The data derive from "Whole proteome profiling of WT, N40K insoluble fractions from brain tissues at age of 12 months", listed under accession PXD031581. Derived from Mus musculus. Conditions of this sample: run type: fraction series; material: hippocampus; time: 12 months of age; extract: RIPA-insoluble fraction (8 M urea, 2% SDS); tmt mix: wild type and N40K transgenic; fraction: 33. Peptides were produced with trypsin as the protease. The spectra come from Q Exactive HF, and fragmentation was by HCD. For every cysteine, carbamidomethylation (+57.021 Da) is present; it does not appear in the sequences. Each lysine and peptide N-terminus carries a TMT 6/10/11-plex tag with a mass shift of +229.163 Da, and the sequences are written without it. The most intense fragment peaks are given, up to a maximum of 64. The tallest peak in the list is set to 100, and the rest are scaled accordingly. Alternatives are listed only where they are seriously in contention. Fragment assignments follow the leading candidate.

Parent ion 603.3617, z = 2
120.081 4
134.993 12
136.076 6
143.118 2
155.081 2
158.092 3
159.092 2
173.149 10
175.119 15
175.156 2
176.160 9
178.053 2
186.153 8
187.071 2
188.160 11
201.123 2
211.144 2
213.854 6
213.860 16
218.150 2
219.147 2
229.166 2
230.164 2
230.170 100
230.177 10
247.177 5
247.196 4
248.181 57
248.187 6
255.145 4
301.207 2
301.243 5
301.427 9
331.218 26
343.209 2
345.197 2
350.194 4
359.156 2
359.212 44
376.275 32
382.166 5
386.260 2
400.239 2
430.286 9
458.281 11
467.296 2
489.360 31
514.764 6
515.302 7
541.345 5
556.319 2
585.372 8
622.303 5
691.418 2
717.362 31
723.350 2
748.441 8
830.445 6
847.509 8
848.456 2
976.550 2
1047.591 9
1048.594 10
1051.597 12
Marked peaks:
y1+ +K 376.275
y2+ +L 489.360
y4+ +SD 691.418
y5+ +G 748.441
y6+ +V 847.509
b1+ +E 359.212
b2+ +V 458.281
b3+ +G 515.302
b5+ +SD 717.362
b6+ +L 830.445
a1+ 331.218
a2+ 430.286
int VGSD 359.156
whole tag 230.170
Match: EVGSDLK
ID confidence: 95%
Modified residues: only the fixed ones
Calculated monoisotopic mass: 1204.7069 Da
Backbone bonds with an ion: 5 of 6
Protein: RAD50-interacting protein 1 (Rint1, Q8BZ36)
Precursor neutral mass: 1204.709 Da